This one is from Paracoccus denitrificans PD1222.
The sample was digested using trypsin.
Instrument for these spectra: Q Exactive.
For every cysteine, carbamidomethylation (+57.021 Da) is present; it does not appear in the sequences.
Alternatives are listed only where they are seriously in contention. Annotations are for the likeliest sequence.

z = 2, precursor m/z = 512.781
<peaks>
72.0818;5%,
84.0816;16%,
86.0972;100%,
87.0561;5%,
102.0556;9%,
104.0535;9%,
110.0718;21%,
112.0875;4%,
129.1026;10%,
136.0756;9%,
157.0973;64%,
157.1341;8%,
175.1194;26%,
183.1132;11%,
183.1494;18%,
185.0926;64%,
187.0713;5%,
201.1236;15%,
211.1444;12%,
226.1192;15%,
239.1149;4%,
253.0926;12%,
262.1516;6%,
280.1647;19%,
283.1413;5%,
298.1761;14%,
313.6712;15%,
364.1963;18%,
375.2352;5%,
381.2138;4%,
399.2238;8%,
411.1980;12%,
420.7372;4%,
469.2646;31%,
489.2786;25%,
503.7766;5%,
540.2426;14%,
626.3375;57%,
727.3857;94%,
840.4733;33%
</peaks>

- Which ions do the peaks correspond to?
  - 175.1194: y_1+ +R
- 262.1516: y_2+ +S
- 375.2352: y_3+ +L
- 489.2786: y_4+ +N
- 626.3375: y_5+ +H
- 313.6712: y_5++
- 727.3857: y_6+ +T
- 364.1963: y_6++
- 840.4733: y_7+ +I
- 420.7372: y_7++
- 469.2646: y_8++ +P
- 185.0926: b_2+ +SP
- 298.1761: b_3+ +I
- 399.2238: b_4+ +T
- 280.1647: b_3-H2O+
- 381.2138: b_4-H2O+
- 157.0973: a_2+
- 503.7766: p-H2O++
- 183.1132: int LS-H2O
- 183.1494: int PI-CO
- 201.1236: int LS
- 211.1444: int PI
- 239.1149: int TH
- 86.0972: immonium L/I
- 87.0561: immonium N
- 110.0718: immonium H
- 112.0875: immonium R-NH3

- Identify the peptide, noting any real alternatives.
  - SPITHNLSR - firm, 99%